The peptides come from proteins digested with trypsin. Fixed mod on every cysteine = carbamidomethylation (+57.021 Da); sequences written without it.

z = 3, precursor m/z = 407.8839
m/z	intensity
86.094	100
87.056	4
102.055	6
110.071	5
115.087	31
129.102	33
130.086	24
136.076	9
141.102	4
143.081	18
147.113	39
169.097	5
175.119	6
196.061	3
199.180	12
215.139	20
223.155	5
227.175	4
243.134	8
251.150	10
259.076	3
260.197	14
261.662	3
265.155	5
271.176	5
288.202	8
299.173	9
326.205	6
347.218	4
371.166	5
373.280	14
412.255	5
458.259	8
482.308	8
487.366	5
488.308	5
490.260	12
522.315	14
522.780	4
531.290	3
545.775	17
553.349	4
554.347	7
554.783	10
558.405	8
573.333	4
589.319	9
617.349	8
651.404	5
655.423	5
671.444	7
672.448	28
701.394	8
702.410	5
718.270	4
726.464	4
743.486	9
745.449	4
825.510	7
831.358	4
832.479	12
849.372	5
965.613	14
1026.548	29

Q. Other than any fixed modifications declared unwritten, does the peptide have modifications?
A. Yes - oxidation on M3.

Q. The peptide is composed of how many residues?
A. 10 amino acid residues.

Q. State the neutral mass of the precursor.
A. Neutral mass: 1220.630 Da; formula: (m/z − 1.00728) × 3.

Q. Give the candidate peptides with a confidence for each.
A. LEM[+15.9949]SKEDLLK
Probability: 0.99

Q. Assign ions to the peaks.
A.
y1 147.11
y2 260.20
y3 373.28
y4 488.31
y5 617.35
y6 745.45
y7 832.48
y8++ 490.26
y9++ 554.78
b2 243.13
b7 849.37
y1-H2O 129.10
y1-NH3 130.09
y8-CH4SO++ 458.26
y9-CH4SO++ 522.78
y9-H2O++ 545.78
b7-H2O 831.36
a2 215.14
internal LL-CO 199.18
internal LL 227.18
L/I immonium 86.09
E immonium 102.06

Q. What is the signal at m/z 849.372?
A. m/z 849.372: b7, the first 7 residues (LEMSKED), charge 1+.

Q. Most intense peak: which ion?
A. Peak m/z 86.094 -> L/I immonium: the immonium ion of leucine or isoleucine.

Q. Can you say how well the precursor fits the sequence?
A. A theoretical m/z of 407.8847 puts the error at -1.9 ppm.